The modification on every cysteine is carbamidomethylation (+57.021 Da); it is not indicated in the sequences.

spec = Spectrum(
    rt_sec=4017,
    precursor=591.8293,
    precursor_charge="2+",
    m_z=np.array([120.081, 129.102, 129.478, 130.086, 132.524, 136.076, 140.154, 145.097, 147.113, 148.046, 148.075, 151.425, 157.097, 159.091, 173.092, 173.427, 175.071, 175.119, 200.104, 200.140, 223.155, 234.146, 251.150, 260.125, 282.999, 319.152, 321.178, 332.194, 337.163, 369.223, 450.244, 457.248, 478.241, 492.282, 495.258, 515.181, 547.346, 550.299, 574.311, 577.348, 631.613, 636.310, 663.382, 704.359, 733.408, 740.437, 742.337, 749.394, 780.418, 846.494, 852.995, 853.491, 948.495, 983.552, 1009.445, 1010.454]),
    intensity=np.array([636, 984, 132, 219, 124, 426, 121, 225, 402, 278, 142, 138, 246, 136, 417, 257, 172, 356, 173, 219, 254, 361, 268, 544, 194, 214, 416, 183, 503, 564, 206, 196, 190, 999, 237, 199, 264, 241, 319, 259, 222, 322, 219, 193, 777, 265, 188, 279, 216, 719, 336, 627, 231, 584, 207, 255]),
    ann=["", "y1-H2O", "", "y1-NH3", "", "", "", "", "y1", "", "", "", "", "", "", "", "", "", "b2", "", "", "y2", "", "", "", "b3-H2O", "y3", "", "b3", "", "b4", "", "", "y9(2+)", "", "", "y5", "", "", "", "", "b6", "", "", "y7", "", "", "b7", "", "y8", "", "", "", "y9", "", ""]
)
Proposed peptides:
1. AQHLADILSSK	0.99
Elemental formula: C51H87N15O17 | Calculated monoisotopic mass: 1181.6404 Da | Precursor mass error: +3.1 ppm | Share of listed intensity explained: 41% | Backbone bonds with an ion: 8 of 10 | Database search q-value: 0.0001 | Order not fixed by the main ion series: A1-Q2, A5-D6

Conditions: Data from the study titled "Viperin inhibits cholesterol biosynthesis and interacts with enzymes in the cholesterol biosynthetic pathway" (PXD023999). The sample originates from Homo sapiens. The study asks how the antiviral protein viperin affects cholesterol biosynthesis and which proteins it binds. FLAG-tagged viperin or empty vector was expressed in HEK293T cells, and anti-FLAG immunoprecipitates were analysed by label-free proteomics in triplicate to define the viperin interactome. Recorded for this sample: strain: HEK293T; material: cells; genotype: 3x-FLAG-viperin overexpression; treatment: anti-FLAG pull-down; extract: anti-FLAG immunoprecipitation. Enzyme: trypsin. Spectra were recorded on Orbitrap Fusion using HCD fragmentation.